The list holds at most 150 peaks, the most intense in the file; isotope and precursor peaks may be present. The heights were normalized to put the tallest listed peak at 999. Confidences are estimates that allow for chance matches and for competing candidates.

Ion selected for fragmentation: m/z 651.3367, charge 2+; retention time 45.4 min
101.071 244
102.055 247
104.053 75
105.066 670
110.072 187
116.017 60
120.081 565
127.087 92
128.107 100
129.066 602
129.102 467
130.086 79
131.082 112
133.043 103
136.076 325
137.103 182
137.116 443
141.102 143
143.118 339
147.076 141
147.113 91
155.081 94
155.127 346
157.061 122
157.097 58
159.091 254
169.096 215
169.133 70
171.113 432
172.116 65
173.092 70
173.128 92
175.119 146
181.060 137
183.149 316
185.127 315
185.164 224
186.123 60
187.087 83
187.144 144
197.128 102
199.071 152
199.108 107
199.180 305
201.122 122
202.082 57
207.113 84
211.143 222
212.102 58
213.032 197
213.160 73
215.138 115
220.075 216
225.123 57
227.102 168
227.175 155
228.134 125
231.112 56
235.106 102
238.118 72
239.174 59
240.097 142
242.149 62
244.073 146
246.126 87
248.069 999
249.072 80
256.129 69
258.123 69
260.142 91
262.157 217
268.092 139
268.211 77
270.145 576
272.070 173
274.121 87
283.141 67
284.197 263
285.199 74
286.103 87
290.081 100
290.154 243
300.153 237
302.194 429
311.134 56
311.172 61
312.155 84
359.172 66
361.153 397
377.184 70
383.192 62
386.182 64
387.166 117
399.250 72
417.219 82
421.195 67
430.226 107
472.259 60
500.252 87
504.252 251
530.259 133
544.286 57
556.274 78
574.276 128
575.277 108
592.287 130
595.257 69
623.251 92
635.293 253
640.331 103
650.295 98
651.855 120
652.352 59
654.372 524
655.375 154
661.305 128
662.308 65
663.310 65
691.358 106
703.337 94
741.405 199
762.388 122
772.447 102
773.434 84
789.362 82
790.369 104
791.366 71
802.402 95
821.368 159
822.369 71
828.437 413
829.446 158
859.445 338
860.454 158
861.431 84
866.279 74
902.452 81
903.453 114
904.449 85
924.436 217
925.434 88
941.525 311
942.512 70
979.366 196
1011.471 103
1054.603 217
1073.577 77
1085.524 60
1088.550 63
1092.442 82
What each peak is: 155.13 y1; 268.21 y2; 399.25 y3; 654.37 y6; 741.41 y7; 828.44 y8; 941.53 y9; 1054.60 y10; 248.07 b2; 361.15 b3; 137.12 y1-H2O; 220.08 a2; 104.05 M immonium; 133.04 C(cam) immonium; 249.07 b2 isotope; 655.38 y6 isotope; 829.45 y8 isotope
ID: SC[Carbamidomethyl]LLSSPGTMLK[Label:13C(6)15N(2)]
Confidence: 99%
Modified residues: carbamidomethylation on C2 and a heavy SILAC label on K12 | Chemical formula: C48[13C]6H96N12[15N]2O18S2 | Calculated mass: 1300.6610 Da | Mass error: -1.7 ppm | Explained intensity: 20% | Backbone bonds with an ion: 8 of 11 | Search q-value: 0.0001 | Precursor neutral mass: 1300.659 Da | Residues the ladder does not order: S1-C2, P7-T9

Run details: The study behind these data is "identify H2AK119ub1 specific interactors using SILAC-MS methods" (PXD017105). Sample from Homo sapiens. SILAC-labelled 293T nuclear extract; pull-down with biotinylated H2A or H2AK119ub1 mononucleosomes on streptavidin beads; light and heavy eluates combined, in-gel digested; nano-LC-MS/MS on Easy nLC 1000 with Q Exactive. Experimental condition: strain: HEK293T; material: nuclear extract pull-down; extract: mononucleosome pull-down, in-gel digest; bait: H2AK119ub1 mononucleosome and unmodified H2A mononucleosome mixed. Proteins were proteolysed with trypsin. Spectra from Q Exactive, fragmentation method HCD.